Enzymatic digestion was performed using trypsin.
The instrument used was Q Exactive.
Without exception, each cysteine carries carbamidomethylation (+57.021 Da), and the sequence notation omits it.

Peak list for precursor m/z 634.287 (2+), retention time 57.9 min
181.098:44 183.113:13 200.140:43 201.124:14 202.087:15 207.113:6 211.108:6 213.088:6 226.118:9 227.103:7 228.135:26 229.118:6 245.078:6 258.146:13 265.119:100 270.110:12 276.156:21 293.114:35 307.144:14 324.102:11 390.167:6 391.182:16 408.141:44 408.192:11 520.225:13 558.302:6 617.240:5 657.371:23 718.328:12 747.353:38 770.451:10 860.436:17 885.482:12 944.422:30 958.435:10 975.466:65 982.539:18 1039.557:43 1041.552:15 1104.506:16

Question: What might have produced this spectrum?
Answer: {"YEDLLNEDEK": "almost certain"}

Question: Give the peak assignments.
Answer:
m/z 200.140: internal LN-CO
m/z 201.124: internal DL-CO
m/z 228.135: internal LN
m/z 229.118: internal DL
m/z 245.078: internal ED
m/z 258.146: y2-H2O
m/z 265.119: a2
m/z 276.156: y2
m/z 293.114: b2
m/z 391.182: y3
m/z 408.141: b3
m/z 520.225: y4
m/z 617.240: y5-NH3
m/z 747.353: y6
m/z 860.436: y7
m/z 958.435: y8-NH3
m/z 975.466: y8
m/z 1104.506: y9

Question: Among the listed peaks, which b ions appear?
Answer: b2 and b3.

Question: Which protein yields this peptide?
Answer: Ubiquinol-cytochrome-c reductase-like protein (THAPSDRAFT_261904, B8BYS9, Thalassiosira pseudonana), residues 52 to 61.